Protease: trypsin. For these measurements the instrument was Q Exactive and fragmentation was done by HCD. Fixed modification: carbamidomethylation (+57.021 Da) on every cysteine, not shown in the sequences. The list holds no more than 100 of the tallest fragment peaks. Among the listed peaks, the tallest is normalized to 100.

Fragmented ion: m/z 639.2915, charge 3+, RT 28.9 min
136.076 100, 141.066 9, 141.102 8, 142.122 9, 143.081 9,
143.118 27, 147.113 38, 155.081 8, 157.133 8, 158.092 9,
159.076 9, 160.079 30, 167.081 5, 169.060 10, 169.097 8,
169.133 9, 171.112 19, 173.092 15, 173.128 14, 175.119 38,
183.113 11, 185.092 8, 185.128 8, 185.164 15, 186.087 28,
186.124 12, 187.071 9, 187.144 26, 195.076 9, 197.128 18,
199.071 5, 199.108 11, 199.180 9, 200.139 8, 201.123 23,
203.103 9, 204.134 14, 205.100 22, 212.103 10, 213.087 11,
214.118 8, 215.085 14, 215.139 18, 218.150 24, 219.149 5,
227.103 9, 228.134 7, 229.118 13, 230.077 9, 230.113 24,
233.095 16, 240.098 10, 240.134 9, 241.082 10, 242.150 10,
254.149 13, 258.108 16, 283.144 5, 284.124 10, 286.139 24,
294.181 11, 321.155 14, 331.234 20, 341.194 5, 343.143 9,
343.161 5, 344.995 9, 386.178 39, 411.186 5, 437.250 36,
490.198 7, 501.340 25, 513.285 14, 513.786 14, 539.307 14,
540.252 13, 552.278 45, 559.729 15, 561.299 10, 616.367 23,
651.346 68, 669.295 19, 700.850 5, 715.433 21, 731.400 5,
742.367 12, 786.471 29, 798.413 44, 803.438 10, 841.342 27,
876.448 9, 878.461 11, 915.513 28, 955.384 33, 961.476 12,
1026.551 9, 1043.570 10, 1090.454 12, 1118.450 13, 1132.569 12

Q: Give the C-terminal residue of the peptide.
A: Arginine, i.e. R.

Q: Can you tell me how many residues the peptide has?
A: 16 residues in total.

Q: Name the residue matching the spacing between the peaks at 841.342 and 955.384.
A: Peak-to-peak difference 114.042; matches asparagine (N), residue mass 114.043.

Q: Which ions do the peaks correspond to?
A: [(175.12, "y1 +R"), (437.25, "y3 +VY"), (552.28, "y4 +D"), (651.35, "y5 +V"), (798.41, "y6 +F"), (961.48, "y7 +Y"), (386.18, "b3 +RDN"), (540.25, "b5 +PG"), (669.30, "b6 +E"), (841.34, "b8 +GD"), (955.38, "b9 +N"), (1118.45, "b10 +Y"), (559.73, "b10++"), (158.09, "y1-NH3"), (321.16, "y2-NH3"), (1090.45, "a10"), (284.12, "int. PGE"), (136.08, "Y immonium")]

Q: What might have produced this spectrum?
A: RDNPGEGDNYFVDVYR, high, 99%

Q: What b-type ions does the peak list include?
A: b3, b5, b6, b8, b9 and b10.

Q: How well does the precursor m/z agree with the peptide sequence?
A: A theoretical m/z of 639.2905 puts the error at +1.6 ppm.

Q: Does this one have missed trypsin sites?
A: Uncut after R1; total 1.

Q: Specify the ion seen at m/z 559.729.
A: The ion observed at m/z 559.729 is b10++. It represents the first 10 residues (RDNPGEGDNY), charge 2+.